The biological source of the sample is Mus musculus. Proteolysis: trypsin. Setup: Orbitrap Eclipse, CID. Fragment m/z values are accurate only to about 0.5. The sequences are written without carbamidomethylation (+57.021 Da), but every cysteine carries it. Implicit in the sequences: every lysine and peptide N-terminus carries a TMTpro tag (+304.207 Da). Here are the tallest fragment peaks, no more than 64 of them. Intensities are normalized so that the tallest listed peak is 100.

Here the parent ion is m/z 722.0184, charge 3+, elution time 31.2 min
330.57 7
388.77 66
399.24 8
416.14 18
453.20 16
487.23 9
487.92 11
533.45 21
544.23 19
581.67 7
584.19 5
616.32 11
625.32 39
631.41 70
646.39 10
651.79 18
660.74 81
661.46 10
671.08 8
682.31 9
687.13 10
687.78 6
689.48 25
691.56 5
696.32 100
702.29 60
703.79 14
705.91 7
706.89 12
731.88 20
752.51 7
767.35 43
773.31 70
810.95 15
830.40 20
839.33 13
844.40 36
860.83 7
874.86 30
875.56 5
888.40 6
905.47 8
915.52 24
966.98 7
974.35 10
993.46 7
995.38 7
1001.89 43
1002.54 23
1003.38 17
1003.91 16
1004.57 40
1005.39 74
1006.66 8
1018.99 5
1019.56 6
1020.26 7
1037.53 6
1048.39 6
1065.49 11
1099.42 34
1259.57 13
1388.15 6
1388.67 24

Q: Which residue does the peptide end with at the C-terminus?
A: Arginine, R.

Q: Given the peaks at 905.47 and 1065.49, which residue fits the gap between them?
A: The match is cysteine (C) with carbamidomethylation: gap 160.02, residue mass 160.03.

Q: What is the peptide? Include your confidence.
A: RAEDECPSAAAASGAPGSR (99%)

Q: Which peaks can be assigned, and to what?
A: 388.77 b4++, 399.24 y4-NH3, 416.14 y4, 453.20 b5++, 487.23 y5, 533.45 b6++, 544.23 y6, 581.67 b7++, 625.32 b8++, 631.41 y7, 651.79 b9-H2O++, 660.74 b9++, 661.46 b3, 696.32 b10++, 702.29 y8, 731.88 b11++, 752.51 y16++, 767.35 b12++, 773.31 y9, 810.95 b13++, 830.40 b14-H2O++, 839.33 b14++, 844.40 y10, 874.86 b15++, 888.40 b5-NH3, 905.47 b5, 915.52 y11, 995.38 b18++, 1002.54 y12, 1003.38 y12 13C, 1037.53 a6, 1048.39 b6-NH3, 1065.49 b6, 1099.42 y13, 1259.57 y14, 1388.67 y15

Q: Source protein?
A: PRKC apoptosis WT1 regulator protein (Pawr, Q925B0), residues 99 to 117.

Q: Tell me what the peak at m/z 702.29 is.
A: m/z 702.29 corresponds to y8, i.e. the last 8 residues (ASGAPGSR), charge 1+.

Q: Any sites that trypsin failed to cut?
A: 1 missed, following R1.

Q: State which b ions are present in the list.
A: b3, b4, b5, b6, b7, b8, b9, b10, b11, b12, b13, b14, b15 and b18.